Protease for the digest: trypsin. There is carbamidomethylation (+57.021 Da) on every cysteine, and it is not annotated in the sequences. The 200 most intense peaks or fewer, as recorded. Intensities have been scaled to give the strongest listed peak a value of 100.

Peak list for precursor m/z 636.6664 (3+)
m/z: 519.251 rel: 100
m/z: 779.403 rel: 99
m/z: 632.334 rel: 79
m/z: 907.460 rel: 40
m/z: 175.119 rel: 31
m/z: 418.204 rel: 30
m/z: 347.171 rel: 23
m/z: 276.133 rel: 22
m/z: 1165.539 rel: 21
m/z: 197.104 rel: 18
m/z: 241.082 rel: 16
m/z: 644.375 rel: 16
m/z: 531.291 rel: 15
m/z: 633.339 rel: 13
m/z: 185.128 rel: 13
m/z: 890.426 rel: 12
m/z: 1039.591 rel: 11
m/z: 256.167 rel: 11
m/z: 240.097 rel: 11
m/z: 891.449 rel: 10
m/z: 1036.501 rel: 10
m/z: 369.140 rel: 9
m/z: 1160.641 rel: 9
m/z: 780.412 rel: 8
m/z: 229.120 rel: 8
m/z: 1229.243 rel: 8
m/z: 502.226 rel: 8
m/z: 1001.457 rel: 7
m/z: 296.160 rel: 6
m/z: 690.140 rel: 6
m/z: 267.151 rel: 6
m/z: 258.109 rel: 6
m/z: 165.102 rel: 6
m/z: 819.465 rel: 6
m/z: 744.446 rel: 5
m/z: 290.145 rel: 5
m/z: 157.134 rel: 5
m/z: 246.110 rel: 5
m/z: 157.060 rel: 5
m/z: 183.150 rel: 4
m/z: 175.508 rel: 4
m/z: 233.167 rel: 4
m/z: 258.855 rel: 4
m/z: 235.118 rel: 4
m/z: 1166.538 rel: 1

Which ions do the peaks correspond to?
157.134 (AL-CO internal), 175.119 (y1), 185.128 (AL internal), 229.120 (VE internal), 240.097 (EQ-H2O internal), 256.167 (ALA internal), 258.109 (EQ internal), 276.133 (b2), 290.145 (y2), 347.171 (b3), 418.204 (y3), 502.226 (y4-NH3), 519.251 (y4), 531.291 (b5), 632.334 (y5), 633.339 (y5 M+1), 644.375 (b6), 779.403 (y6), 780.412 (y6 M+1), 890.426 (y7-NH3), 907.460 (y7), 1036.501 (y8), 1165.539 (y9), 1166.538 (y9 M+1)

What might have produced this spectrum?
FQALALVEEQFLTQDR
Estimated confidence: confident, 99%
Lower-ranked matches: none close

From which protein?
PCI domain-containing protein (SMACR_06143, A0A8S8ZEF2), residues 366 to 381.